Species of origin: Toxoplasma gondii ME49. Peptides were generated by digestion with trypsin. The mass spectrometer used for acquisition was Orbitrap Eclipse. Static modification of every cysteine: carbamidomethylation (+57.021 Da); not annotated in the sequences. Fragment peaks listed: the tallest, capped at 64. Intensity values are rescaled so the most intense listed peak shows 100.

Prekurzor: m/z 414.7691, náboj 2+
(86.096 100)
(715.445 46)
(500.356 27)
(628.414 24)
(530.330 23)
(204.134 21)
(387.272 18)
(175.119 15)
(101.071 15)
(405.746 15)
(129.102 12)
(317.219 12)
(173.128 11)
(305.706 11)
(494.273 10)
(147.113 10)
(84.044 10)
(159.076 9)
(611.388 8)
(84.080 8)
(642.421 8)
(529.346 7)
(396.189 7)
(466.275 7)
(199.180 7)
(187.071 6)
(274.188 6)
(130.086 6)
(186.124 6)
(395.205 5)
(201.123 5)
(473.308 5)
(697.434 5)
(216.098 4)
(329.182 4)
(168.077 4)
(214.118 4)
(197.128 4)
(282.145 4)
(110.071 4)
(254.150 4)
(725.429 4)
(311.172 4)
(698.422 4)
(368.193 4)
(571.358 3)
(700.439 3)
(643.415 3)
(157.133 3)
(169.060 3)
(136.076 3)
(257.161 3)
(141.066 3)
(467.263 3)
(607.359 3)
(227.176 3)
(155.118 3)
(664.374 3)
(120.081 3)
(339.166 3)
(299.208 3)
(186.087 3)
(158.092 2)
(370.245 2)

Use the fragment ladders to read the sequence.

The uncharged mass of the precursor at m/z 414.7691 (2+) is 827.524 Da.

We read the y series from the C-terminus, starting from water plus a proton (19.018):
y1 175.119: +156.101 = R
y2 274.188: +99.069 = V
y3 387.272: +113.084 = L/I
y4 500.356: +113.084 = L/I
y5 628.414: +128.058 = Q
y6 715.445: +87.031 = S
Step from the last y ion to MH+: 113.09 = L/I

From a start of one proton (1.007), the b ions read from the N-terminal end:
b2 201.123: +200.116 = possibly L/I + S, or T + V (order not shown)
b3 329.182: +128.059 = Q

So the match is LSQILVR, and its mass works out to 827.523 Da. The steps do not tell L from I, so the letters chosen there are not shown by the ladders.

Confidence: almost certain
Labelled peaks: imm L/I at 86.096, y6 at 715.445, y4 at 500.356, y5 at 628.414, y3 at 387.272, y1 at 175.119, imm Q at 101.071, a2 at 173.128, imm Q-NH3 at 84.044, y5-NH3 at 611.388, int(IL-CO) at 199.180, y2 at 274.188, b2 at 201.123, y6-H2O at 697.434, int(SQ) at 216.098, b3 at 329.182, b3-H2O at 311.172, y6-NH3 at 698.422, y2-NH3 at 257.161, int(IL) at 227.176, y1-NH3 at 158.092, y3-NH3 at 370.245
Probably mixed in: QGLGGVLGK [z=2] - y1 at 147.113, b2 at 186.087, y2 at 204.134, y3 at 317.219, y5 at 473.308, y6 at 530.330, y7 at 643.415, y8 at 700.439